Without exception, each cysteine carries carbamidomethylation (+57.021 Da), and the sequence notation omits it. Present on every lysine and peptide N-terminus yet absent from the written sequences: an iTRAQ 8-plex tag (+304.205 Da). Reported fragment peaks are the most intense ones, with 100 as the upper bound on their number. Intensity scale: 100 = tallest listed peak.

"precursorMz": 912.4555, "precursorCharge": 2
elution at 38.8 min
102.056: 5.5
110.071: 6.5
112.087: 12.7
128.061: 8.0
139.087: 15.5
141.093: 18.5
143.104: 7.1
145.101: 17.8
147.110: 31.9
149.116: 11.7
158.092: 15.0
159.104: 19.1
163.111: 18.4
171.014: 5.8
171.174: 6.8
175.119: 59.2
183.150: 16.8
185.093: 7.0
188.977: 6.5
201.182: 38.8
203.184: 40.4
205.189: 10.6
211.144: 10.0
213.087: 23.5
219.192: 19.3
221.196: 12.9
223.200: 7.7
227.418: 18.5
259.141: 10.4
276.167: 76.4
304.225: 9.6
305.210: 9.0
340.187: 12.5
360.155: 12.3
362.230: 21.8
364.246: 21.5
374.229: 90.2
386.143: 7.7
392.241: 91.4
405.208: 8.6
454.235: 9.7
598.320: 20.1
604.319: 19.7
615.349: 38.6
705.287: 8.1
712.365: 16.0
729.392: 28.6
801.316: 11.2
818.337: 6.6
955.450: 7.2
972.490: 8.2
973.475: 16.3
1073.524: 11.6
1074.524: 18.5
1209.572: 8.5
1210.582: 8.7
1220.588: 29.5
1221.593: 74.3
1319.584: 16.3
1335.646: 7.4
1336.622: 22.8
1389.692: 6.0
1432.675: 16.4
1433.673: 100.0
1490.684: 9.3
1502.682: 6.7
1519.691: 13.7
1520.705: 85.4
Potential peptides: {"SPDFTNENPLETR": "secure, 99%"}
Modifications: only the fixed ones | Elemental formula: C71[13C]7H122N21[15N]O28 | Precursor mass error: -2.2 ppm | Bond coverage: 9 of 12 | Stretches of unproven order: P2-D3, N6-E7, P9-L10
Annotation: 102.056 (immonium E) | 112.087 (immonium R-17) | 158.092 (y1-17) | 175.119 (y1) | 259.141 (y2-17) | 276.167 (y2) | 340.187 (int(PLE)) | 360.155 (int(PDF)) | 364.246 (a1) | 392.241 (b1) | 405.208 (y3) | 598.320 (y5-17) | 604.319 (b3) | 615.349 (y5) | 712.365 (y6-17) | 729.392 (y6) | 955.450 (y8-17) | 972.490 (y8) | 1073.524 (y9) | 1209.572 (b8) | 1210.582 (b8 13C) | 1220.588 (y10) | 1432.675 (y12)

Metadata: The sample derives from Capra hircus. The study compares ovarian protein abundance between prepubertal and pubertal goats of an indigenous breed to find proteins linked to puberty onset. Left ovaries from three prepubertal and three pubertal goats were labelled with iTRAQ, pooled and analysed together by LC-MS/MS. Conditions of this sample: strain: Anhui white goat; material: ovary; itraq mix: prepubertal and pubertal ovaries. The protein sample was treated with trypsin for digestion. The measurements were made on Q Exactive HF.